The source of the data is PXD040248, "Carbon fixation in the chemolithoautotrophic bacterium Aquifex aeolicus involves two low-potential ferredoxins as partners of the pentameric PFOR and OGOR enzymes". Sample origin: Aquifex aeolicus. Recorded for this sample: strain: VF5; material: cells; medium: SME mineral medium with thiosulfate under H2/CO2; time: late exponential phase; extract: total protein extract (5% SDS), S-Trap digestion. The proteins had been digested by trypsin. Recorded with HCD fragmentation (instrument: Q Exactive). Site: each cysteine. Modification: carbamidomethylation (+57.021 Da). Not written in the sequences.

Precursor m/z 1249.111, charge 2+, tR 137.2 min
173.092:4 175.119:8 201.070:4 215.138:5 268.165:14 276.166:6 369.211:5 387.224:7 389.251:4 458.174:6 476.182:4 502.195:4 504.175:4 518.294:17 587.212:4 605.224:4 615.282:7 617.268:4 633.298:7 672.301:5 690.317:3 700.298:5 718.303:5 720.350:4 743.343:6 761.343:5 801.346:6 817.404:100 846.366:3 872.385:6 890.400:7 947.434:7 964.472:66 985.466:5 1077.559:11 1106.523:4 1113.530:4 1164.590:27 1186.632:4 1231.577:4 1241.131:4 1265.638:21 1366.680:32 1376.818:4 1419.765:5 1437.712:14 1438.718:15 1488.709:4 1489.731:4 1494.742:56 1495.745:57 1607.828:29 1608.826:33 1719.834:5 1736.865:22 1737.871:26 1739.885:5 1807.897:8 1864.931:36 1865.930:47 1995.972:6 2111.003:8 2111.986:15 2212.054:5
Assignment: ATITN[Deamidated]MGAELGATTSIFPSDEITR [firm]
Monoisotopic mass: 2496.2054 Da
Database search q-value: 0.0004
Protein match: Aconitate hydratase A (aco, O67656)
Protein positions: 209-232
Measured neutral mass: 2496.207 Da
Peaks accounted for:
y7	817.404
y8	964.472
y14 isotope	1495.745
y14	1494.742
y15 isotope	1608.826
y12	1366.680
y15	1607.828
y10	1164.590
y16 isotope	1737.871
y16	1736.865
y11	1265.638
y4	518.294
y13 isotope	1438.718
y13	1437.712
b3-H2O	268.165
y9	1077.559
y17	1807.897
y20	2111.003
y1	175.119
b6-H2O	615.282
b9	890.400
b6	633.298
b4	387.224
y2	276.166
y19	1995.972
b9-H2O	872.385
b8-H2O	743.343
b4-H2O	369.211
y16-NH3	1719.834
b10-H2O	985.466
int TI	215.138
b7-H2O	672.301
y21	2212.054
b8	761.343
y6	720.350
y3	389.251
b12-H2O	1113.530
b2	173.092
y21++	1106.523
b7	690.317